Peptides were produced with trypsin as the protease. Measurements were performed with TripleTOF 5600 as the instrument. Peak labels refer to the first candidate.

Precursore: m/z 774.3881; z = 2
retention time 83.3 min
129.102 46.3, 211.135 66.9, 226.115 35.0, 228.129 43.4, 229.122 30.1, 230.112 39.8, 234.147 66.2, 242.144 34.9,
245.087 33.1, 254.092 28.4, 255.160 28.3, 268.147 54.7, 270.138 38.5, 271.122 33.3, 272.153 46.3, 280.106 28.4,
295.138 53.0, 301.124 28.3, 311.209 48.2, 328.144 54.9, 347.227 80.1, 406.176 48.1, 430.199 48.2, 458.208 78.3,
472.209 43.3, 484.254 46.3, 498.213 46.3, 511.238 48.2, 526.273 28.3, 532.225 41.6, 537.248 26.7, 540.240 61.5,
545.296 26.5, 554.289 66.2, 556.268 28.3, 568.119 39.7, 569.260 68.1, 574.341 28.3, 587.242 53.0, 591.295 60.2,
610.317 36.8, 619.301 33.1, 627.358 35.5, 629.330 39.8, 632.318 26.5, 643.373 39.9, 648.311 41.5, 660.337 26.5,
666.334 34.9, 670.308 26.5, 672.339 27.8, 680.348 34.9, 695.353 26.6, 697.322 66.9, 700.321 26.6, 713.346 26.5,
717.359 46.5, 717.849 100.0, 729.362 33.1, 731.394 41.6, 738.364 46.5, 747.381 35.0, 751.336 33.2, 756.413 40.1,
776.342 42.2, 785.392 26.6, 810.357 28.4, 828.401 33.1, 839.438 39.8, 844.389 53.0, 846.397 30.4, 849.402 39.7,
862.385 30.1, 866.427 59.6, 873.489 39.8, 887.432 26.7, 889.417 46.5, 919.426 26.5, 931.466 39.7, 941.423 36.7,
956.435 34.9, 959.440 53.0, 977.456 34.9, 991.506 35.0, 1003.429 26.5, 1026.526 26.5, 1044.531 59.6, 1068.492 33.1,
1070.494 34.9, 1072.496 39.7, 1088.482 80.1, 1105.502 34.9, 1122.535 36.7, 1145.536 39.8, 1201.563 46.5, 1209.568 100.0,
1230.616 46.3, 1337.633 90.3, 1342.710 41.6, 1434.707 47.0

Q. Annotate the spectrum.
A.
  234.147 y2
  347.227 y3
  591.295 y5
  738.364 y6
  866.427 y7
  1122.535 y9
  1209.568 y10
  1337.633 y12
  1434.707 y13
  717.849 y13^2+
  554.289 b6
  1072.496 b10
  1201.563 b11
  129.102 y1-18
  849.402 y7-17
  977.456 y8-17
  1105.502 y9-17

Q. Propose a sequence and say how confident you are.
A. IPGASQQQFDELSK (very strong, 99%)

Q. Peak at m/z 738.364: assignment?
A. m/z 738.364 is due to y6, that is, the last 6 residues (FDELSK), charge 1+.

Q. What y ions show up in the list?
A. y2, y3, y5, y6, y7, y9, y10, y12 and y13.

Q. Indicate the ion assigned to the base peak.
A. The ion observed at m/z 717.849 is y13^2+. It represents the last 13 residues (PGASQQQFDELSK), charge 2+.

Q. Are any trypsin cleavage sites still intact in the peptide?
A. Zero missed sites.